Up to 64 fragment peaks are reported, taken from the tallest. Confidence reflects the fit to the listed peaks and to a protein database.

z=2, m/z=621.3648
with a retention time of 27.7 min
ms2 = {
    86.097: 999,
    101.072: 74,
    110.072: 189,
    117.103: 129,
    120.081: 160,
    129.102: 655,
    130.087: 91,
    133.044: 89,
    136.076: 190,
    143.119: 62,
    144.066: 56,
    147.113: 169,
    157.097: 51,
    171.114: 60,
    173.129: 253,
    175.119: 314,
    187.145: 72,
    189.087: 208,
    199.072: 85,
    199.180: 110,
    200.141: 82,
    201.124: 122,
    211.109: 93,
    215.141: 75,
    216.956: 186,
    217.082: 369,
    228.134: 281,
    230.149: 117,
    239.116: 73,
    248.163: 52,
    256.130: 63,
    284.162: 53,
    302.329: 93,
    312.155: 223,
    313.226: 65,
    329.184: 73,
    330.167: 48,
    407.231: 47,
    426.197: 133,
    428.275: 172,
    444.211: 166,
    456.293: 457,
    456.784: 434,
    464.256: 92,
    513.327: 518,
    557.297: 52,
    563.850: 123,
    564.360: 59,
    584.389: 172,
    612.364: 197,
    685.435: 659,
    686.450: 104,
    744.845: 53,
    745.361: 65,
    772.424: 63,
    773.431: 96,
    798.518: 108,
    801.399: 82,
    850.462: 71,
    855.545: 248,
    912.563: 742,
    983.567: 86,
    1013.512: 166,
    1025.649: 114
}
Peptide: DTLGGITKPAIR (secure, 99%)
Formula: C54H96N16O17 | Monoisotopic mass: 1240.7139 Da | Precursor mass error: +0.9 ppm | Share of listed intensity explained: 64% | Bond coverage: 9 of 11 | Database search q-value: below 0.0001 | From protein: Histone H4 (QR46_4848, A0A132NMD7) | Organism: Giardia duodenalis | Measured neutral mass: 1240.715 Da
Peak annotations: 175.12: y1 | 456.29: y4 | 584.39: y5 | 685.44: y6 | 798.52: y7 | 855.55: y8 | 428.28: y8^2 | 912.56: y9 | 456.78: y9^2 | 1025.65: y10 | 513.33: y10^2 | 563.85: y11^2 | 217.08: b2 | 330.17: b3 | 444.21: b5 | 557.30: b6 | 199.07: b2-H2O | 312.16: b3-H2O | 426.20: b5-H2O | 189.09: a2 | 612.36: precursor-H2O^2 | 143.12: internal-LG-CO | 171.11: internal-LG | 187.15: internal-TL-CO | 215.14: internal-TL | 228.13: internal-LGG | 230.15: internal-TK | 329.18: internal-TLGG | 86.10: imm L/I

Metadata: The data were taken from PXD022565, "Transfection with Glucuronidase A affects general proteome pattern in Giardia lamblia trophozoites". Biological source: Giardia duodenalis assemblage B. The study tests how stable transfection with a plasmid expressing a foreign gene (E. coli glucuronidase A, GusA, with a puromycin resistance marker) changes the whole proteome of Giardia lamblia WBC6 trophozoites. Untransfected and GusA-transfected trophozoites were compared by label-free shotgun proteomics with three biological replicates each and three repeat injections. Sample conditions: strain: WBC6; material: trophozoites; genotype: wild type (untransfected); medium: modified TYI-S-33. Proteins were cut into peptides with trypsin. Mass spectrometer: Q Exactive HF. Fragmentation method: HCD.